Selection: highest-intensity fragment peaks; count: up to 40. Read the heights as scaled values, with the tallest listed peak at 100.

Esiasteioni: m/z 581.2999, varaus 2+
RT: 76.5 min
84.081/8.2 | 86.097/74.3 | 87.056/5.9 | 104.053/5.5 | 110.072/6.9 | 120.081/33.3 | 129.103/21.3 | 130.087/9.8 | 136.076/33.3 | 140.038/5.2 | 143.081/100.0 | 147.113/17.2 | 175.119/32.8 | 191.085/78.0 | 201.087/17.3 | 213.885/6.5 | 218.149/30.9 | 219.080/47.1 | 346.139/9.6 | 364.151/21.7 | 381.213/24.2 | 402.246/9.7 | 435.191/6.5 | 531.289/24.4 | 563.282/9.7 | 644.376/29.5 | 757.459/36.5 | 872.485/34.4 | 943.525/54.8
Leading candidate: SMADLLEQVR 0.99
Modifications: none
Formula: C48H84N14O17S
Theoretical neutral mass: 1160.5860 Da
Error: -0.6 ppm
Cleavages seen: 7 of 9
Neutral mass: 1160.585 Da
Order not fixed by the main ion series: S1-M2, Q8-V9
Fragment ions:
immonium L/I: 86.097
immonium M: 104.053
y1: 175.119
a2: 191.085
b2: 219.080
y3: 402.246
y4: 531.289
y5: 644.376
y6: 757.459
y7: 872.485
y8: 943.525

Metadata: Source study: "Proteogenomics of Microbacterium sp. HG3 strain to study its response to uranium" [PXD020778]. Sample origin: Microbacterium sp. Recorded for this sample: strain: HG3. Peptides were generated by digestion with trypsin. Acquisition was done on Q Exactive HF.